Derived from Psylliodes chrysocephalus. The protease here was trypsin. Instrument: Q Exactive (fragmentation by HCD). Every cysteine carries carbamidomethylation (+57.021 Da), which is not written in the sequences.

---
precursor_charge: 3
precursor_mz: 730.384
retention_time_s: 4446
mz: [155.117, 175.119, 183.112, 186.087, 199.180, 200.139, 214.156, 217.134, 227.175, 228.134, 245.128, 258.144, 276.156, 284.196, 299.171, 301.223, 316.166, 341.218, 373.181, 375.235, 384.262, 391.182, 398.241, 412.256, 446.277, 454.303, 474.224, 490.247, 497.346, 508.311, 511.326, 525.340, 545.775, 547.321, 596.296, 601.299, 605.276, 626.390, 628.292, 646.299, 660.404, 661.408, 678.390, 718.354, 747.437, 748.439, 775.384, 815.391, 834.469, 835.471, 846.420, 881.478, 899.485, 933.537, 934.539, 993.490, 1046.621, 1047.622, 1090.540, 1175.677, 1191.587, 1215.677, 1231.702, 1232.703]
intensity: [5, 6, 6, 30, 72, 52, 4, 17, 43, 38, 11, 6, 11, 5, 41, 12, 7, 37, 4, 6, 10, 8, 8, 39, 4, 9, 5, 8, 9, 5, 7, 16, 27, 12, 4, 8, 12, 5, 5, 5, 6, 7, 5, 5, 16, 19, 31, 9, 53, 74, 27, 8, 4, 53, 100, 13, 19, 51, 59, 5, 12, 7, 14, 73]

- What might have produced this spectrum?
  #1 NILIATGSEVTPFAGIDVDEK, secure, 99%

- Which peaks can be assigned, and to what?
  [(1090.540, "y10"), (200.139, "a2"), (228.134, "b2"), (341.218, "b3"), (775.384, "y7"), (846.420, "y8"), (545.775, "y10 2+"), (525.340, "b5"), (993.490, "y9"), (605.276, "y5"), (1191.587, "y11"), (276.156, "y2"), (497.346, "a5"), (454.303, "b4"), (601.299, "internal-PFAGID"), (391.182, "y3"), (490.247, "y4"), (881.478, "b9-H2O"), (316.166, "internal-PFA"), (258.144, "y2-H2O"), (508.311, "b5-NH3"), (626.390, "b6"), (596.296, "y11 2+"), (899.485, "b9")]
Probably co-isolated: LIGQIVSSITASLR [z=2] - y1 175.119, b2 227.175, b3 284.196, y3 375.235, b4 412.256, y5 547.321, y6 660.404, y7 747.437, y8 834.469, y9 933.537, y10 1046.621, y12 1231.702